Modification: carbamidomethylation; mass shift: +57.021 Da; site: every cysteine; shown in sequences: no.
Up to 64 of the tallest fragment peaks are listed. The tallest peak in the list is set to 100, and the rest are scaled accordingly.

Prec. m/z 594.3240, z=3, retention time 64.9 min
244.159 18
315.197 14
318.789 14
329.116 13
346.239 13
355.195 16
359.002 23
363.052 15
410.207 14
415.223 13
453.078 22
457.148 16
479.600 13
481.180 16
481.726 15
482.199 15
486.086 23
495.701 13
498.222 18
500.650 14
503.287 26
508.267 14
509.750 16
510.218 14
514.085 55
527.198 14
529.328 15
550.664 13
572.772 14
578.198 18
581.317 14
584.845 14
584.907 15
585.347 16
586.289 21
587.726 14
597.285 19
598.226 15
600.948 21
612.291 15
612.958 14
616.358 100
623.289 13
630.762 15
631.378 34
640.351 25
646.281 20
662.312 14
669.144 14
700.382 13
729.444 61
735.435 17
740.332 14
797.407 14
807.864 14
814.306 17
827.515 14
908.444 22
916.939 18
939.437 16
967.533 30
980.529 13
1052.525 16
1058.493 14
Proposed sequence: GNSGGIQPDLLISLTAPK
Chance of being right: 0.90
Modifications: none
Theoretical neutral mass: 1779.9731 Da
Explained intensity: 20%
Bond coverage: 6 of 17
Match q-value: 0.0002
Measured neutral mass: 1779.950 Da
Stretches of unproven order: G1-L10, L14-T15, P17-K18
Assigned peaks: [(244.159, "y2"), (315.197, "y3"), (529.328, "y5"), (616.358, "y6"), (729.444, "y7"), (939.437, "b10"), (1052.525, "b11")]

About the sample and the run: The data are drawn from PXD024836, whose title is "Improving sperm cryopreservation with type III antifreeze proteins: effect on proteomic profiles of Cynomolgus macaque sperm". Conditions of this sample: organism: Macaca fascicularis; material: sperm. Protease used: trypsin. Note that the instrument was timsTOF Pro.